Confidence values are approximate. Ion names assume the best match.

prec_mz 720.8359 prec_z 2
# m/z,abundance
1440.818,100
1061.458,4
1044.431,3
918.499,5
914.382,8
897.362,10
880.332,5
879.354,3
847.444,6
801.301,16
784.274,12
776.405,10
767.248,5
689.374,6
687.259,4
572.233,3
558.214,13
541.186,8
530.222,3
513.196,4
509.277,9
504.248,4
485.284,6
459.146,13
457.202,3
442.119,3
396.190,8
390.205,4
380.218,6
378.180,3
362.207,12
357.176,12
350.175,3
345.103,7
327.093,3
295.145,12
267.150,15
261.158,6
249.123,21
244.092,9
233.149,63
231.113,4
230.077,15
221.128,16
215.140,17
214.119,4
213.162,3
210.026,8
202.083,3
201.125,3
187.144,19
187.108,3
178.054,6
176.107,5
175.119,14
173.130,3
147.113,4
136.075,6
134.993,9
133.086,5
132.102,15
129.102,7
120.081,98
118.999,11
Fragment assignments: y1 +L = 132.102, y2 +T = 233.149, y3 +F = 380.218, b2 +ND = 230.077, b3 +D = 345.103, b4 +N = 459.146, b5 +V = 558.214, b7 +NE = 801.301, b8 +I = 914.382, b9 +F = 1061.458, y2-H2O = 215.140, y3-H2O = 362.207, y4-H2O = 509.277, b3-H2O = 327.093, b4-NH3 = 442.119, b5-NH3 = 541.186, b7-NH3 = 784.274, b8-NH3 = 897.362, b9-NH3 = 1044.431, a2 = 202.083, a5 = 530.222, NV internal = 214.119, FT-CO internal = 221.128, FT-H2O internal = 231.113, NE internal = 244.092, FT internal = 249.123, IF internal = 261.158, FF-CO internal = 267.150, FF internal = 295.145, NEI internal = 357.176, FFT-H2O internal = 378.180, EIF internal = 390.205, FFT internal = 396.190, NVNE internal = 457.202, NEIF internal = 504.248, Imm-F = 120.081
Candidates, best first: {"NDDNVNEIFFTL": 0.99}
PTMs: none; Formula: C64H93N15O23; Mass error: +0.3 ppm; Backbone bonds with an ion: 9 of 11; Taxon: Saccharomyces cerevisiae; Neutral mass: 1439.657 Da; Cleavage: one end was not made by the enzyme

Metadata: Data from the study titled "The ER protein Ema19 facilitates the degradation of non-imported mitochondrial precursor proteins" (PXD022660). Species listed for the study: Chlamydomonas reinhardtii and Saccharomyces cerevisiae. Recorded for this sample: material: cell lysate; medium: full medium with 2% glucose; extract: GFP-Trap co-immunoprecipitation, on-bead tryptic digest. Digest: trypsin. Acquisition instrument: Q Exactive HF. Fragment m/z values are singly charged equivalents where a charge could be assigned, and as recorded otherwise.